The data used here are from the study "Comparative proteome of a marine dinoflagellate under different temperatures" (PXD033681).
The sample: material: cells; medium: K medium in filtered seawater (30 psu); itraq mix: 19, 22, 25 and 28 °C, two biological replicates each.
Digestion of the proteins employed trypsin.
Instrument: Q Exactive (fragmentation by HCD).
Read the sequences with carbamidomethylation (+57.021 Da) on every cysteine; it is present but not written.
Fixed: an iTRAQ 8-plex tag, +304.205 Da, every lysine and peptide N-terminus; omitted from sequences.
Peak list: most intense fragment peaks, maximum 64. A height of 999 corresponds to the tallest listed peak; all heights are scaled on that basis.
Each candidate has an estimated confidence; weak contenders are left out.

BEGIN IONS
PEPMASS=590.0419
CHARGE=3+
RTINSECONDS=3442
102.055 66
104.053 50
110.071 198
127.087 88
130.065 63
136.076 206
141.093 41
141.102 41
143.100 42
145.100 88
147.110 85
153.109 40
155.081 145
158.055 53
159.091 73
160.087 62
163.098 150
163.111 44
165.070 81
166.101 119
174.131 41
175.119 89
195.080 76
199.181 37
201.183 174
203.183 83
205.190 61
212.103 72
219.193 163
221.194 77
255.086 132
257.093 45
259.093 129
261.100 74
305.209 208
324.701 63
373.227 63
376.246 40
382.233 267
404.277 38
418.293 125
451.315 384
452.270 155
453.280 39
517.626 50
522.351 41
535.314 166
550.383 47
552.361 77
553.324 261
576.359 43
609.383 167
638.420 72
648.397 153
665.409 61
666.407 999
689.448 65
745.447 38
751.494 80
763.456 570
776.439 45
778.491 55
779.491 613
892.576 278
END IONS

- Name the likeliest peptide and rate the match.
  FTLLLLPGGTK (99%)

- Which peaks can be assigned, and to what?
  internal PG-CO (127.087) | internal PG (155.081) | internal PGG (212.103) | whole tag (305.209) | y4-H2O++ (324.701) | y5-H2O++ (373.227) | y5++ (382.233) | y1+ (451.315) | b2-H2O+ (535.314) | y2+ (552.361) | b2+ (553.324) | y3+ (609.383) | a3+ (638.420) | b3-H2O+ (648.397) | b3+ (666.407) | y5-H2O+ (745.447) | a4+ (751.494) | y5+ (763.456) | b4+ (779.491) | b5+ (892.576)

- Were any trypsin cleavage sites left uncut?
  Zero.

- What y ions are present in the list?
  y1, y2, y3 and y5.

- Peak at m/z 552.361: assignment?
  Ion: y2+. m/z: 552.361. Corresponds to the last 2 residues (TK), charge 1+.

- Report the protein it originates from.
  Uncharacterized protein (PCOR1329_LOCUS9719, A0ABN9QET7, Prorocentrum cordatum), residues 611 to 621.